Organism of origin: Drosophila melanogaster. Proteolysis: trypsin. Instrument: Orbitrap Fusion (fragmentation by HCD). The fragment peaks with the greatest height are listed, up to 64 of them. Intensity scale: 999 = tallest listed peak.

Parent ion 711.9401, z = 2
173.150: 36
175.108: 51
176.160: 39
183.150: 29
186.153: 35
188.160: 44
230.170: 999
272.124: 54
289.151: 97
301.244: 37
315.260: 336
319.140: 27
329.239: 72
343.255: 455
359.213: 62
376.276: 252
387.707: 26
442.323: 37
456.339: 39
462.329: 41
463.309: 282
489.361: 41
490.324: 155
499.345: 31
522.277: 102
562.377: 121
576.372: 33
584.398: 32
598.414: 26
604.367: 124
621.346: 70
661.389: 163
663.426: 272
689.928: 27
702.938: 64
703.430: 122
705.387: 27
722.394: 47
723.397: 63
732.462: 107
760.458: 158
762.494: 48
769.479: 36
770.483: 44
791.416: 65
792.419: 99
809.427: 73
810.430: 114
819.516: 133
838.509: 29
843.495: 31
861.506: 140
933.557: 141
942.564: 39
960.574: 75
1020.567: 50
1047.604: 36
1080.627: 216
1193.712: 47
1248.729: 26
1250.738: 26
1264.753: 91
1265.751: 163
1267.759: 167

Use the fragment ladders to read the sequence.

The precursor m/z of 711.9401 at charge 2+ translates to a neutral mass of 1421.866 Da.

y series, C-terminal residue first, counted from water plus a proton (19.018):
y1 376.276: +357.258 = K(+229.16)
y2 463.309: +87.033 = S
y3 562.377: +99.068 = V
y4 663.426: +101.049 = T
y5 762.494: +99.068 = V
y6 819.516: +57.022 = G
y7 933.557: +114.041 = N
y8 1080.627: +147.070 = F
Last y ion to MH+: 342.25 = L/I with the terminal +229.16

Reading the b ions from the N-terminus, with a proton (1.007) as the start:
b1 343.255: +342.248 = L/I with the terminal +229.16
b2 490.324: +147.069 = F
b3 604.367: +114.043 = N
b4 661.389: +57.022 = G
b5 760.458: +99.069 = V
b6 861.506: +101.048 = T
b7 960.574: +99.068 = V
b8 1047.604: +87.030 = S
From the final b ion to the whole peptide (MH+ minus water): 357.26 = K(+229.16)

The matched peptide is [+229.1629]-IFNGVTVSK[+229.1629], calculated mass 1421.865 Da. Caveat: nothing in these steps tells L from I.

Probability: 99%
Fragment ions:
- 230.170: cleaved tag
- 343.255: b1
- 315.260: a1
- 463.309: y2
- 663.426: y4
- 376.276: y1
- 1080.627: y8
- 661.389: b4
- 760.458: b5
- 490.324: b2
- 933.557: y7
- 861.506: b6
- 819.516: y6
- 604.367: b3
- 703.430: parent-NH3^2
- 562.377: y3
- 732.462: a5
- 960.574: b7
- 702.938: parent-H2O^2
- 762.494: y5
- 462.329: a2
- 942.564: b7-H2O
- 1047.604: b8
- 576.372: a3
- 843.495: b6-H2O
- 319.140: internal-FNG